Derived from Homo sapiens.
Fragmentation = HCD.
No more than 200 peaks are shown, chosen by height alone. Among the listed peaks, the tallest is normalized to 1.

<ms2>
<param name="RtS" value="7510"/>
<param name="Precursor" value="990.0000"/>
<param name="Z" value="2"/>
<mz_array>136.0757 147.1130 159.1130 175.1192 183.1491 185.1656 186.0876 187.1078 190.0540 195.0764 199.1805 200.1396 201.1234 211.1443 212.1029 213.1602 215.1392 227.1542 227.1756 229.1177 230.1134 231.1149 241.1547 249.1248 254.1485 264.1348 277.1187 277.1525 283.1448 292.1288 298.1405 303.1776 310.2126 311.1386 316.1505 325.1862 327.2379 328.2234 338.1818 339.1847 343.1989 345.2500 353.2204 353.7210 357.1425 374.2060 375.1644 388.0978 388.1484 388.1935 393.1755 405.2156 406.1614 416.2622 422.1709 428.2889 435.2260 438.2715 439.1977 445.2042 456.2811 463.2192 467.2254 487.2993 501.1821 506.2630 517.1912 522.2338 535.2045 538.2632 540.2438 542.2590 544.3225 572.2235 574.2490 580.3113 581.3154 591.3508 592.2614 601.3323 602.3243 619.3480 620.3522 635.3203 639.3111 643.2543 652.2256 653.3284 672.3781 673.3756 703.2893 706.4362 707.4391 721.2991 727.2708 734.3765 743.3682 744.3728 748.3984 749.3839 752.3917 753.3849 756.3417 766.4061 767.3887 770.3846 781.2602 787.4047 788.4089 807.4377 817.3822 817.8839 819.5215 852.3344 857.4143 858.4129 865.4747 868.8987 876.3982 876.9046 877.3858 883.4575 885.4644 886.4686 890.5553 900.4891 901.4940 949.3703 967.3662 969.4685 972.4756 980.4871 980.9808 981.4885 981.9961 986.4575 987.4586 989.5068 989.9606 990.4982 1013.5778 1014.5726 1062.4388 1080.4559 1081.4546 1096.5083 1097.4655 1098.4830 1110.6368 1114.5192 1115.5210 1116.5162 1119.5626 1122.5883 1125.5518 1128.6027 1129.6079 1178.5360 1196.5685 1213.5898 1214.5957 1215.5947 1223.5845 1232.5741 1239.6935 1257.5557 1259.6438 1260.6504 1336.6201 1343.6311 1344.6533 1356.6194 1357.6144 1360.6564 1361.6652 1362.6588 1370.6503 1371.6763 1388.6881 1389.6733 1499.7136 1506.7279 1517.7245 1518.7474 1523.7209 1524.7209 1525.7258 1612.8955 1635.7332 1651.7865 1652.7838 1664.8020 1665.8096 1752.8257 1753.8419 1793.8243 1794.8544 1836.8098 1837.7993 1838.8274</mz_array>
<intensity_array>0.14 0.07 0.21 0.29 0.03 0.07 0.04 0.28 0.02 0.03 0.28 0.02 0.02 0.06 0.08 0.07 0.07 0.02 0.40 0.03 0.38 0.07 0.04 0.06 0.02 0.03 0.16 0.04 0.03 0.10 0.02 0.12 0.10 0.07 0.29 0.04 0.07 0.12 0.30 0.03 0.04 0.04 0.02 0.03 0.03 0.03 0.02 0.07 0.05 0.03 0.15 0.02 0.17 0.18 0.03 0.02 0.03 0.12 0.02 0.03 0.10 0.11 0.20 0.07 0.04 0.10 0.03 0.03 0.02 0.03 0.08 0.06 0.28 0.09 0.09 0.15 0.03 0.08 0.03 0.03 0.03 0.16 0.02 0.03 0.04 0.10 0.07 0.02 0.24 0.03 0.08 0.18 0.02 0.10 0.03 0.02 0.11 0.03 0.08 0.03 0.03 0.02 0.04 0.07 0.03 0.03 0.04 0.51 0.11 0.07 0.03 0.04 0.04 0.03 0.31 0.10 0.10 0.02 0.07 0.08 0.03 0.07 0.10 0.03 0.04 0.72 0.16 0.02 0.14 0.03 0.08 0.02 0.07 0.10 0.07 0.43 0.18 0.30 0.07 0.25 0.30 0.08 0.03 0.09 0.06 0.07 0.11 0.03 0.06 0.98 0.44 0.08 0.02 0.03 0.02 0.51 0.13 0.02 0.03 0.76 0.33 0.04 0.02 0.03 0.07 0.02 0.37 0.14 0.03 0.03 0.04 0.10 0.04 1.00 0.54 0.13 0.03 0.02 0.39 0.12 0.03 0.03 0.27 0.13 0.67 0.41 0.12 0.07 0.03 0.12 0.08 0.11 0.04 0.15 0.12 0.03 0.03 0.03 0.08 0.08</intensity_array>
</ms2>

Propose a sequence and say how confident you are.
LLTQYFVQENYLEYR 99%

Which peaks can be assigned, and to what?
1360.6564 (y10), 1114.5192 (y8), 1213.5898 (y9), 1523.7209 (y11), 1361.6652 (y10 13C), 1115.5210 (y8 13C), 986.4575 (y7), 1524.7209 (y11 13C), 227.1756 (b2), 230.1134 (int TQ), 1214.5957 (y9 13C), 857.4143 (y6), 338.1818 (y2), 175.1192 (y1), 199.1805 (a2), 467.2254 (y3), 987.4586 (y7 13C), 619.3480 (b5), 580.3113 (y4), 1752.8257 (y13), 393.1755 (int TQY), 136.0757 (Imm-Y), 1362.6588 (y10 13C2), 1651.7865 (y12), 1753.8419 (y13 13C), 438.2715 (b4-H2O), 1525.7258 (y11 13C2), 328.2234 (b3), 743.3682 (y5), 292.1288 (int QY), 456.2811 (b4), 981.4885 (precursor-NH3++), 310.2126 (b3-H2O), 865.4747 (b7), 506.2630 (int LTQY), 858.4129 (y6 13C), 540.2438 (int TQYF), 1116.5162 (y8 13C2), 1652.7838 (y12 13C), 591.3508 (a5), 212.1029 (int TQ-H2O), 748.3984 (b6-H2O), 766.4061 (b6), 1096.5083 (y8-H2O), 231.1149 (int TQ 13C), 981.9961 (precursor-NH3++ 13C), 215.1392 (int LT), 311.1386 (int YF), 1215.5947 (y9 13C2), 817.8839 (y12-NH3++), 325.1862 (int LTQ-H2O), 277.1525 (int YL), 343.1989 (int LTQ), 749.3839 (b6-NH3), 581.3154 (y4 13C), 601.3323 (b5-H2O), 602.3243 (b5-NH3), 1196.5685 (y9-NH3), 538.2632 (int QYFV), 1343.6311 (y10-NH3), 1122.5883 (b9), 744.3728 (y5 13C), 264.1348 (int QY-CO), 283.1448 (int YF-CO), 817.3822 (y12-H2O++), 339.1847 (y2 13C), 439.1977 (int QYF), 428.2889 (a4), 375.1644 (int TQY-H2O), 620.3522 (b5 13C)